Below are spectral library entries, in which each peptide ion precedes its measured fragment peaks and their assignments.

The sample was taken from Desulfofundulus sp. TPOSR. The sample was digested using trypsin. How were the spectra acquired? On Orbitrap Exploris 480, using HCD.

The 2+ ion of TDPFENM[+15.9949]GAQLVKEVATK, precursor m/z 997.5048
mz: 110.071, height: 3
mz: 120.082, height: 4, id: imm. F
mz: 129.102, height: 11, id: y1-H2O
mz: 130.087, height: 3, id: y1-NH3
mz: 147.114, height: 6, id: y1
mz: 175.120, height: 3
mz: 215.139, height: 4
mz: 217.135, height: 7, id: internal PF-CO
mz: 245.130, height: 6, id: internal PF
mz: 248.161, height: 10, id: y2
mz: 288.204, height: 5
mz: 314.136, height: 3, id: b3
mz: 319.198, height: 15, id: y3
mz: 374.172, height: 9, id: internal PFE
mz: 418.269, height: 6, id: y4
mz: 433.209, height: 3, id: a4
mz: 461.205, height: 4, id: b4
mz: 488.215, height: 8, id: internal PFEN
mz: 529.298, height: 5, id: y5-H2O
mz: 547.308, height: 8, id: y5
mz: 590.243, height: 7, id: b5
mz: 675.406, height: 14, id: y6
mz: 680.832, height: 3
mz: 681.332, height: 3
mz: 702.881, height: 4, id: y13²⁺
mz: 704.295, height: 3, id: b6
mz: 755.422, height: 15
mz: 755.753, height: 14
mz: 756.084, height: 8
mz: 767.405, height: 5, id: y14²⁺
mz: 767.916, height: 3
mz: 774.477, height: 7, id: y7
mz: 840.938, height: 3, id: y15²⁺
mz: 847.472, height: 6
mz: 848.465, height: 6
mz: 851.330, height: 5, id: b7
mz: 857.464, height: 35, id: y16-CH4SO²⁺
mz: 858.451, height: 3
mz: 880.462, height: 10, id: y16-H2O²⁺
mz: 880.957, height: 16, id: y16-NH3²⁺
mz: 887.561, height: 7, id: y8
mz: 889.235, height: 3
mz: 889.465, height: 100, id: y16²⁺
mz: 946.989, height: 3, id: y17²⁺
mz: 957.003, height: 5
mz: 965.502, height: 28, id: parent-CH4SO²⁺
mz: 979.380, height: 4, id: b9
mz: 988.498, height: 7, id: parent-H2O²⁺
mz: 988.996, height: 12, id: parent-NH3²⁺
mz: 1015.617, height: 7, id: y9
mz: 1058.568, height: 3
mz: 1103.527, height: 4
mz: 1124.559, height: 3
mz: 1143.676, height: 18, id: y11
mz: 1226.704, height: 4
mz: 1233.992, height: 6
mz: 1234.330, height: 3
mz: 1290.703, height: 5, id: y12
mz: 1319.608, height: 3, id: b12
mz: 1340.739, height: 4
mz: 1404.752, height: 11, id: y13
mz: 1459.752, height: 3
mz: 1533.808, height: 5, id: y14
mz: 1576.740, height: 3, id: b14
Est. probability: 99%

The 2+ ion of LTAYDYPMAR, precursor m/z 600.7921
mz: 101.715, height: 2
mz: 104.054, height: 2, id: imm. M
mz: 109.609, height: 4
mz: 110.072, height: 4
mz: 125.108, height: 5
mz: 129.103, height: 8
mz: 136.076, height: 24, id: imm. Y
mz: 142.123, height: 15
mz: 145.098, height: 11, id: internal TA-CO
mz: 147.114, height: 5
mz: 152.108, height: 8
mz: 169.134, height: 7
mz: 173.093, height: 9, id: internal TA
mz: 175.120, height: 11, id: y1
mz: 187.145, height: 41, id: a2
mz: 197.129, height: 47, id: b2-H2O
mz: 201.106, height: 3, id: internal PM-CO
mz: 207.114, height: 14, id: internal AY-CO
mz: 213.161, height: 2
mz: 215.140, height: 27, id: b2
mz: 223.145, height: 3
mz: 229.102, height: 22, id: internal PM
mz: 233.096, height: 2
mz: 235.109, height: 5, id: internal AY
mz: 246.157, height: 2, id: y2
mz: 251.105, height: 2, id: internal YD-CO
mz: 260.198, height: 8
mz: 268.167, height: 31, id: b3-H2O
mz: 279.099, height: 6, id: internal YD
mz: 286.177, height: 3, id: b3
mz: 319.162, height: 2, id: y5²⁺
mz: 336.158, height: 2, id: internal TAY
mz: 342.186, height: 35
mz: 350.137, height: 10, id: internal AYD
mz: 364.179, height: 7
mz: 373.282, height: 9
mz: 377.202, height: 2, id: y3
mz: 421.246, height: 3
mz: 427.276, height: 6
mz: 442.162, height: 2, id: internal YDY
mz: 451.186, height: 3, id: internal TAYD
mz: 455.271, height: 14
mz: 457.225, height: 10, id: y4-NH3
mz: 458.209, height: 3, id: y7²⁺
mz: 474.251, height: 52, id: y4
mz: 504.324, height: 3
mz: 546.259, height: 2, id: b5-H2O
mz: 580.314, height: 2
mz: 620.291, height: 4, id: y5-NH3
mz: 637.315, height: 94, id: y5
mz: 727.354, height: 6
mz: 735.321, height: 2, id: y6-NH3
mz: 736.448, height: 2
mz: 752.343, height: 65, id: y6
mz: 775.376, height: 2
mz: 776.426, height: 3
mz: 898.397, height: 2
mz: 915.407, height: 63, id: y7
mz: 941.550, height: 3
mz: 986.444, height: 100, id: y8
mz: 1069.479, height: 3, id: y9-H2O
mz: 1087.492, height: 25, id: y9
mz: 1097.485, height: 7
mz: 1098.470, height: 4
Est. probability: 99%

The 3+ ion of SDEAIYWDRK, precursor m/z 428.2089
mz: 102.056, height: 15, id: imm. E
mz: 110.072, height: 11
mz: 115.051, height: 11
mz: 129.103, height: 13, id: y1-H2O
mz: 130.067, height: 4
mz: 131.082, height: 10
mz: 136.076, height: 64, id: imm. Y
mz: 136.089, height: 5
mz: 147.114, height: 7, id: y1
mz: 152.111, height: 4, id: y2²⁺
mz: 157.062, height: 50
mz: 157.077, height: 5
mz: 157.134, height: 17
mz: 159.093, height: 14, id: imm. W
mz: 159.113, height: 5
mz: 173.093, height: 8, id: internal EA-CO
mz: 175.072, height: 40, id: a2
mz: 175.121, height: 7
mz: 183.078, height: 8, id: internal EA-H2O
mz: 187.108, height: 16
mz: 200.141, height: 15
mz: 201.088, height: 21, id: internal EA
mz: 203.067, height: 31, id: b2
mz: 217.082, height: 11, id: internal DE-CO
mz: 245.078, height: 25, id: internal DE
mz: 249.160, height: 7
mz: 296.167, height: 4
mz: 298.105, height: 5, id: internal DEA-H2O
mz: 302.666, height: 5, id: y4²⁺
mz: 303.213, height: 18, id: y2
mz: 316.116, height: 24, id: internal DEA
mz: 324.160, height: 6
mz: 332.111, height: 7, id: b3
mz: 380.173, height: 5
mz: 384.197, height: 21, id: y5²⁺
mz: 392.693, height: 11
mz: 393.537, height: 6
mz: 403.146, height: 13, id: b4
mz: 418.243, height: 23, id: y3
mz: 440.739, height: 18, id: y6²⁺
mz: 443.217, height: 6
mz: 457.248, height: 4
mz: 476.254, height: 17, id: y7²⁺
mz: 476.763, height: 6
mz: 479.186, height: 4
mz: 486.213, height: 6
mz: 510.253, height: 11
mz: 528.265, height: 13
mz: 531.776, height: 16, id: y8-H2O²⁺
mz: 534.738, height: 11
mz: 535.248, height: 4
mz: 540.780, height: 14, id: y8²⁺
mz: 543.262, height: 4
mz: 589.790, height: 6
mz: 598.293, height: 6, id: y9²⁺
mz: 604.322, height: 71, id: y4
mz: 639.294, height: 14
mz: 647.309, height: 10
mz: 749.373, height: 4, id: y5-H2O
mz: 750.372, height: 7
mz: 767.386, height: 100, id: y5
mz: 880.471, height: 14, id: y6
mz: 951.504, height: 12, id: y7
mz: 971.414, height: 4
Est. probability: 99%

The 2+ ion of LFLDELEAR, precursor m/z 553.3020
mz: 119.826, height: 4
mz: 120.081, height: 45, id: imm. F
mz: 121.087, height: 5
mz: 129.103, height: 11
mz: 136.077, height: 14
mz: 167.502, height: 4
mz: 175.120, height: 14, id: y1
mz: 190.397, height: 5
mz: 201.126, height: 6, id: internal LD-CO
mz: 229.120, height: 6, id: internal LD
mz: 233.166, height: 60, id: a2
mz: 246.158, height: 12, id: y2
mz: 261.161, height: 38, id: b2
mz: 270.112, height: 5
mz: 306.161, height: 5
mz: 375.203, height: 7, id: y3
mz: 488.285, height: 10, id: y4
mz: 569.267, height: 5
mz: 617.328, height: 22, id: y5
mz: 618.323, height: 6, id: b5
mz: 732.353, height: 62, id: y6
mz: 755.606, height: 5
mz: 845.441, height: 100, id: y7
mz: 992.513, height: 17, id: y8
Est. probability: 99%

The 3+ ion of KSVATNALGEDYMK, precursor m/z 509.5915
mz: 120.081, height: 6
mz: 129.103, height: 22, id: y1-H2O
mz: 136.076, height: 6, id: imm. Y
mz: 147.114, height: 7, id: y1
mz: 175.120, height: 4
mz: 199.181, height: 59
mz: 227.176, height: 13
mz: 257.180, height: 3
mz: 276.172, height: 3
mz: 278.154, height: 8, id: y2
mz: 292.165, height: 6, id: b6-H2O²⁺
mz: 300.086, height: 4
mz: 301.171, height: 3, id: b6²⁺
mz: 302.100, height: 8, id: internal GED
mz: 318.094, height: 5
mz: 336.690, height: 3, id: b7²⁺
mz: 385.257, height: 3
mz: 386.242, height: 7, id: b4
mz: 418.267, height: 7
mz: 433.900, height: 3
mz: 437.170, height: 7
mz: 441.218, height: 8, id: y3
mz: 447.153, height: 4
mz: 465.161, height: 7, id: internal GEDY
mz: 469.279, height: 5, id: b5-H2O
mz: 471.270, height: 4
mz: 471.594, height: 5
mz: 487.288, height: 5, id: b5
mz: 491.803, height: 5
mz: 513.353, height: 35
mz: 520.207, height: 4
mz: 528.789, height: 3
mz: 529.291, height: 4
mz: 535.320, height: 23
mz: 556.245, height: 11, id: y4
mz: 566.297, height: 4
mz: 577.289, height: 6
mz: 577.799, height: 5
mz: 579.336, height: 5
mz: 583.323, height: 3, id: b6-H2O
mz: 584.311, height: 11, id: b6-NH3
mz: 586.299, height: 20
mz: 592.832, height: 23
mz: 601.332, height: 29, id: b6
mz: 637.333, height: 5
mz: 641.338, height: 8
mz: 641.836, height: 12
mz: 644.373, height: 3, id: a7
mz: 650.344, height: 100
mz: 654.361, height: 7, id: b7-H2O
mz: 655.348, height: 12, id: b7-NH3
mz: 672.371, height: 47, id: b7
mz: 685.288, height: 6, id: y5
mz: 697.884, height: 4
mz: 698.383, height: 4
mz: 706.889, height: 52
mz: 707.408, height: 51
mz: 708.442, height: 12
mz: 742.310, height: 95, id: y6
mz: 759.346, height: 6
mz: 787.340, height: 7
mz: 835.533, height: 9
mz: 855.393, height: 18, id: y7
mz: 926.433, height: 3, id: y8
Est. probability: 99%